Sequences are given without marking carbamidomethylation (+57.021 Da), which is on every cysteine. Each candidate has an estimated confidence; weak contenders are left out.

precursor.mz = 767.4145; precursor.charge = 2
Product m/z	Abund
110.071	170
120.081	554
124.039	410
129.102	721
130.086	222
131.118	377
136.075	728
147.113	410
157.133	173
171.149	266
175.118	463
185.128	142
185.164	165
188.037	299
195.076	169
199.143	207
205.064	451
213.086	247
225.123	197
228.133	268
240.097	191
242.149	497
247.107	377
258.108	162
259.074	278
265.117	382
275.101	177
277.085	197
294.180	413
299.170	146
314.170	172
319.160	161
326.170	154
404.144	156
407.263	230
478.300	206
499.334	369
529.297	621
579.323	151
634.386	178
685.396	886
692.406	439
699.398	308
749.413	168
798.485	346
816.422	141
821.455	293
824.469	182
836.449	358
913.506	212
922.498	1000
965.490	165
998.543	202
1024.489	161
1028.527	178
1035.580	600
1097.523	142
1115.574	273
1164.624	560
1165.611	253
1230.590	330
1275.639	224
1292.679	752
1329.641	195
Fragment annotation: [(175.12, "y1 +R"), (579.32, "y4 +QYL"), (692.41, "y5 +L"), (821.46, "y6 +E"), (922.50, "y7 +T"), (1035.58, "y8 +I"), (1164.62, "y9 +E"), (1292.68, "y10 +Q"), (242.15, "b2 +LQ"), (225.12, "b2-NH3"), (136.08, "Imm-Y")]
Proposed peptides:
* LQQEITELQYLR - 0.99
Formula: C68H112N18O22
Precursor error: -3.5 ppm
Explained intensity: 28%
Cleavages seen: 8 of 11
Source protein: RALBP1 (MEDL_24295, A0A8S3RU12)
Residues: 1864-1875
Protein's organism: Mytilus edulis
Measured neutral mass: 1532.814 Da
Residues the ladder does not order: L1-Q2, Q9-L11

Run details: The sample under study is from Mytilus edulis. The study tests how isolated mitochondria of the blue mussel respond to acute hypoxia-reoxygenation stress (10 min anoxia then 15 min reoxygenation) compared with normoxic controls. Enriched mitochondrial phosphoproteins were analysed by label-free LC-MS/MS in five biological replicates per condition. Sample conditions: material: digestive gland mitochondria; extract: phosphoprotein enrichment; treatment: normoxic control. Proteolytic enzyme: trypsin. Acquisition instrument: Q Exactive.